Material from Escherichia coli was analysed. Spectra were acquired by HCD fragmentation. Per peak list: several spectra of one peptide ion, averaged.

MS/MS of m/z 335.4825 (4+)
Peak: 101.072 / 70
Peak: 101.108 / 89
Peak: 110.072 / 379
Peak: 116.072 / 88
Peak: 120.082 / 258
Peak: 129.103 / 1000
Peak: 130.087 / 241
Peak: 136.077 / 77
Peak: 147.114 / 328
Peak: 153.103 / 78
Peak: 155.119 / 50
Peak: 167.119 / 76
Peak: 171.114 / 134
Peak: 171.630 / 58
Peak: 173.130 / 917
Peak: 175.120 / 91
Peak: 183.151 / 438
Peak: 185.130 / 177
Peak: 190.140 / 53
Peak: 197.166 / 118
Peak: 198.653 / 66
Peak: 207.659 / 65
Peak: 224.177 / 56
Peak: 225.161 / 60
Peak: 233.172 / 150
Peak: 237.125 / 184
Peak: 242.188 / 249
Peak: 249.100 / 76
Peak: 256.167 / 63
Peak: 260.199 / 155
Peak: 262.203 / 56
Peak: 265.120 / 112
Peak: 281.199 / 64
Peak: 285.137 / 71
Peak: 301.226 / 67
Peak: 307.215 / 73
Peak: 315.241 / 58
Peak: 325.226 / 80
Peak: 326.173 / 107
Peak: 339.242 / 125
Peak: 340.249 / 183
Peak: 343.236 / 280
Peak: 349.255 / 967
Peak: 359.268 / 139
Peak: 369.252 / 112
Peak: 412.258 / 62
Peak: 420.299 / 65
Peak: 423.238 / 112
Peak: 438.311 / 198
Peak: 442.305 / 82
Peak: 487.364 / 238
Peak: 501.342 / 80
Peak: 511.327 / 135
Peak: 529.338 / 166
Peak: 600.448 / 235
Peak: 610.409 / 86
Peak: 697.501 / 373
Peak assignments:
147.114  y1
260.199  y2
359.268  y3
487.364  y4
600.448  y5
697.501  y6
349.255  y6^2
233.172  y6^3
242.188  b2
343.236  b3
442.305  b4
529.338  b5
129.103  y1-H2O
130.087  y1-NH3
224.177  b2-H2O
225.161  b2-NH3
325.226  b3-H2O
511.327  b5-H2O
256.167  b5-H2O^2
101.108  a1
315.241  a3
501.342  a5
339.242  int. PLK
438.311  int. PLKV
First choice: KITVSIPLKVLK
ID confidence: firm
Modified residues: none
Theoretical neutral mass: 1337.9010 Da
Matched intensity: 55%
Backbone bonds with an ion: 10 of 11
Residues the ladder does not order: K1-I2